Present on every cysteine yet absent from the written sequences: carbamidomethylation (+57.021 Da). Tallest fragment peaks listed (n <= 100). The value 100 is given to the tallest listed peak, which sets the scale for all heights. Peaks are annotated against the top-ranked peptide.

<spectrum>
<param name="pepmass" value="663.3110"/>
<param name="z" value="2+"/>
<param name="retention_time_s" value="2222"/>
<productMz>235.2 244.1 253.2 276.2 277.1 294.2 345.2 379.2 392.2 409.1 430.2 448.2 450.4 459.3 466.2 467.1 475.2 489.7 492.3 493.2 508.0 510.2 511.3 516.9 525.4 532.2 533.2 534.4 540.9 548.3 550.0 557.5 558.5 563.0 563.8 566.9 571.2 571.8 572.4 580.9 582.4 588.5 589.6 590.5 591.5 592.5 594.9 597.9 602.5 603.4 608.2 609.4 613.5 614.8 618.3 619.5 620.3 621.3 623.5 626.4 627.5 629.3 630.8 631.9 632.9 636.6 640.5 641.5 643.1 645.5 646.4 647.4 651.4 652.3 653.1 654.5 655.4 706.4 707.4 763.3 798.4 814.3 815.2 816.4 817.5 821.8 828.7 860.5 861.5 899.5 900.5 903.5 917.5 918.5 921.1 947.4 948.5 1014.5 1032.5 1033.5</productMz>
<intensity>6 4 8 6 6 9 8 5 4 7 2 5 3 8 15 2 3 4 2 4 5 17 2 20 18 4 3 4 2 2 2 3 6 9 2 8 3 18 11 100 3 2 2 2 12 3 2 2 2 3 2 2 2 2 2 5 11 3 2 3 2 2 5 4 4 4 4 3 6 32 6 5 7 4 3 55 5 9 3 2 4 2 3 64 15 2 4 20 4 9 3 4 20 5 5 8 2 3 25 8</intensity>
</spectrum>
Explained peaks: 294.2 y2 +QF, 510.2 y4 +TD, 609.4 y5 +V, 706.4 y6 +P, 763.3 y7 +G, 860.5 y8 +P, 947.4 y9 +S, 591.5 y11²⁺ +PH, 379.2 b4, 466.2 b5 +S, 620.3 b7 +PG, 816.4 b9 +PV, 917.5 b10 +T, 1032.5 b11 +D, 516.9 b11²⁺, 580.9 b12²⁺ +Q, 276.2 y2-H2O, 392.2 y3-NH3, 493.2 y4-NH3, 448.2 b5-H2O, 798.4 b9-H2O, 899.5 b10-H2O, 1014.5 b11-H2O, 654.5 p-H2O²⁺, 467.1 b5 M+1, 511.3 y4 M+1, 621.3 b7 M+1, 707.4 y6 M+1, 817.5 b9 M+1, 861.5 y8 M+1, 900.5 b10-H2O M+1, 918.5 b10 M+1, 948.5 y9 M+1, 1033.5 b11 M+1
Peptide: SGPHSPGPVTDQF, probability 0.99
Modifications: none
Error: +2.0 ppm
Taxon: Homo sapiens
Measured neutral mass: 1324.607 Da
Order not fixed by the main ion series: S1-G2, P3-H4

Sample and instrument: Derived from Homo sapiens. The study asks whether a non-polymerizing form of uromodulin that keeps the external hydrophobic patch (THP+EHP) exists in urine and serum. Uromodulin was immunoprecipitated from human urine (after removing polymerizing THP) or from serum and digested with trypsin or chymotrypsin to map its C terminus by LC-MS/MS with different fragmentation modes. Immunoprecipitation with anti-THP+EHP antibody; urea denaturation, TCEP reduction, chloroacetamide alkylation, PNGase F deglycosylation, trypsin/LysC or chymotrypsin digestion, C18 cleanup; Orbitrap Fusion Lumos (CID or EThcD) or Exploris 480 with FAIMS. Sample details: method: Orbitrap Fusion Lumos, chymotrypsin digest, CID. The digesting enzyme was chymotrypsin. The experiment used CID for fragmentation. Fragment tolerance: 0.5 m/z.